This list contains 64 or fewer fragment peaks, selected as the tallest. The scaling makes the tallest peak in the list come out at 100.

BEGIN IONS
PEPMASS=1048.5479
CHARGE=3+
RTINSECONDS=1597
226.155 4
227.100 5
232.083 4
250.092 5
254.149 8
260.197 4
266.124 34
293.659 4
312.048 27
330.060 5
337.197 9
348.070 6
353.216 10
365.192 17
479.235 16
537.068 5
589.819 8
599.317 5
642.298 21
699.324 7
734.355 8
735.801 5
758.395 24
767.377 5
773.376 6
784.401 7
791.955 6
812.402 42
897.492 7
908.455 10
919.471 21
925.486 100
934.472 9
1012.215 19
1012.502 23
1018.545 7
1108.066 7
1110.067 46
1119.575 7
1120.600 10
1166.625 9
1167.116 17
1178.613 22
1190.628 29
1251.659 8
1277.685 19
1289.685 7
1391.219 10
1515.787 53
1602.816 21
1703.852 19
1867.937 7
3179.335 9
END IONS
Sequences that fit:
- AGHVNYGIIPGVVYTSPEVATVGKTEDELK, 0.99
Mods: none; Formula: C141H223N35O46; Calculated monoisotopic mass: 3142.6186 Da; Bond coverage: 19 of 29; Species: Caulobacter vibrioides; Neutral mass: 3142.622 Da
Identified fragments:
227.100 int(PE)
254.149 int(PGV)
260.197 y2
266.124 b3
337.197 a4
353.216 int(PGVV)
365.192 b4
479.235 b5
589.819 b12^2
642.298 b6
699.324 b7
734.355 y6
758.395 y14^2
812.402 b8
897.492 a9
908.455 b9-NH3
919.471 y8
925.486 b9
1018.545 y9
1110.067 y21^2
1119.575 y10
1166.625 y22^2
1178.613 b12
1190.628 y11
1251.659 y24^2
1277.685 b13
1289.685 y12
1515.787 y14
1602.816 y15
1703.852 y16

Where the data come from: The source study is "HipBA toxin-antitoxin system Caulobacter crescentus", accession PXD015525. The sample is from Caulobacter vibrioides NA1000. Sample details: strain: NA1000; material: cells; genotype: wild type; time: exponential phase; medium: PYE; extract: SCX fraction, IMAC phosphopeptide enrichment. The sample was digested using trypsin. The measurements used Q Exactive as the mass spectrometer and HCD for fragmentation.